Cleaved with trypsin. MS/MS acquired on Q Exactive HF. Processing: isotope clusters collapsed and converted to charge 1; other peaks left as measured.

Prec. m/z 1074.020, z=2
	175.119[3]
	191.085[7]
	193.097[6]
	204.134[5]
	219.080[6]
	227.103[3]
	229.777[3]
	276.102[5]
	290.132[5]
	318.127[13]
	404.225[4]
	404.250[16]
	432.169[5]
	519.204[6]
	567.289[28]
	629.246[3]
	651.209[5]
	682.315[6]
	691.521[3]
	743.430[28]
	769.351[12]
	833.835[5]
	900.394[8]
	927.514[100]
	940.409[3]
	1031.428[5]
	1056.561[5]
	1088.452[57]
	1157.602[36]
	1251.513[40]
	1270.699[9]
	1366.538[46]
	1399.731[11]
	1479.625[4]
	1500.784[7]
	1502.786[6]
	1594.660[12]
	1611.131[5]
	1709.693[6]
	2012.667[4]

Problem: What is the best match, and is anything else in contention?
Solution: MWNSQTELTEPSPELSLGK
Assignment confidence: 99%

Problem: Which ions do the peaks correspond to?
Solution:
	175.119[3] unknown
	191.085[7] unknown
	193.097[6] unknown
	204.134[5] y(2)
	219.080[6] unknown
	227.103[3] internal EP
	229.777[3] unknown
	276.102[5] unknown
	290.132[5] a(2)
	318.127[13] b(2)
	404.225[4] unknown
	404.250[16] y(4)
	432.169[5] b(3)
	519.204[6] b(4)
	567.289[28] unknown
	629.246[3] b(5)-H2O
	651.209[5] unknown
	682.315[6] unknown
	691.521[3] unknown
	743.430[28] y(7)
	769.351[12] unknown
	833.835[5] unknown
	900.394[8] unknown
	927.514[100] y(9)
	940.409[3] unknown
	1031.428[5] unknown
	1056.561[5] y(10)
	1088.452[57] unknown
	1157.602[36] y(11)
	1251.513[40] unknown
	1270.699[9] y(12)
	1366.538[46] unknown
	1399.731[11] y(13)
	1479.625[4] unknown
	1500.784[7] y(14)
	1502.786[6] unknown
	1594.660[12] unknown
	1611.131[5] unknown
	1709.693[6] unknown
	2012.667[4] unknown

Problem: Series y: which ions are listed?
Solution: y2, y4, y7, y9, y10, y11, y12, y13 and y14.

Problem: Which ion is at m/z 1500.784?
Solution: The m/z 1500.784 peak is y(14), meaning the last 14 residues (TELTEPSPELSLGK), charge 1+.